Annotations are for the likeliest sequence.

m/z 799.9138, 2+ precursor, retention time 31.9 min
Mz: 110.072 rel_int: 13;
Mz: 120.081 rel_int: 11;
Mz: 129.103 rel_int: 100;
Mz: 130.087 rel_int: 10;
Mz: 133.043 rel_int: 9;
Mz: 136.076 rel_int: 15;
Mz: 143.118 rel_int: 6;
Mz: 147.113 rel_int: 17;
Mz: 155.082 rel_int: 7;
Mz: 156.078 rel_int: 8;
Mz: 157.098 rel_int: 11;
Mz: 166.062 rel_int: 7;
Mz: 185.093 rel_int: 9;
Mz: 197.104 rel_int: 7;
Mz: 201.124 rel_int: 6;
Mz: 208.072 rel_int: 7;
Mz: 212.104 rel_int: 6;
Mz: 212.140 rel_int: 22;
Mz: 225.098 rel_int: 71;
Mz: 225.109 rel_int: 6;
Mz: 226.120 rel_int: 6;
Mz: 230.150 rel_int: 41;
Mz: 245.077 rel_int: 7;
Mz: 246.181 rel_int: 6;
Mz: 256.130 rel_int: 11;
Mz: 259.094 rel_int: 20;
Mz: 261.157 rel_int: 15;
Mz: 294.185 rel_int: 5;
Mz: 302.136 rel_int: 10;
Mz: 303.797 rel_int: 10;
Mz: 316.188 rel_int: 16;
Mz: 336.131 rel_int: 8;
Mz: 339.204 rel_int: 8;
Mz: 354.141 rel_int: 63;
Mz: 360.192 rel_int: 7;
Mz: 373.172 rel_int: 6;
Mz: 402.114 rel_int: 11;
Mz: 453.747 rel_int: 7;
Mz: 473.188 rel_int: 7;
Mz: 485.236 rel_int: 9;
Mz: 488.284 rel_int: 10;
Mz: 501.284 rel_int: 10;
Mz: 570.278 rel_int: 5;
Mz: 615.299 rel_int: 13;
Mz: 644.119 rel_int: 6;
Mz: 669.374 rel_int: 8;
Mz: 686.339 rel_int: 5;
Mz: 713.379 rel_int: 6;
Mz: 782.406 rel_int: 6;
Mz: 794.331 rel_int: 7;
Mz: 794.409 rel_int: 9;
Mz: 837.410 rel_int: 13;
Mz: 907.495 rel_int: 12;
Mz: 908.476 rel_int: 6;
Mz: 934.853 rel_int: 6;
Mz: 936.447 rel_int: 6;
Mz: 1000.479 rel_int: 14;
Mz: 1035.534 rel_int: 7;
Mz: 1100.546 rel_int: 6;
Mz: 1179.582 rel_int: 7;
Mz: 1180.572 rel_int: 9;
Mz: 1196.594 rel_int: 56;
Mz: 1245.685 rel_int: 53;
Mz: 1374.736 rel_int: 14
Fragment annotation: 147.113 is y1 | 246.181 is y2 | 794.409 is y7 | 907.495 is y8 | 1035.534 is y9 | 1245.685 is y11 | 1374.736 is y12 | 225.098 is b2 | 354.141 is b3 | 129.103 is y1-H2O | 130.087 is y1-NH3 | 336.131 is b3-H2O | 197.104 is a2 | 339.204 is internal PLQ | 110.072 is immonium H | 133.043 is immonium C(cam)
Sequence: SHEPLQITC(cam)TSVVK [confident]
Modifications: carbamidomethylation on C9; Calculated monoisotopic mass: 1597.8134 Da; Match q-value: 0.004; Protein match: FERM, ARHGEF and pleckstrin domain-containing protein 1-like (LOC116291639, A0A6P8HFU6)

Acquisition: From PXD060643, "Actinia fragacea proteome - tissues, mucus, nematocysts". Taxon: Actinia fragacea. Experimental condition: extract: SDT buffer protein extract, trypsin digest. Proteolysis: trypsin. Data were collected with HCD fragmentation on Q Exactive HF.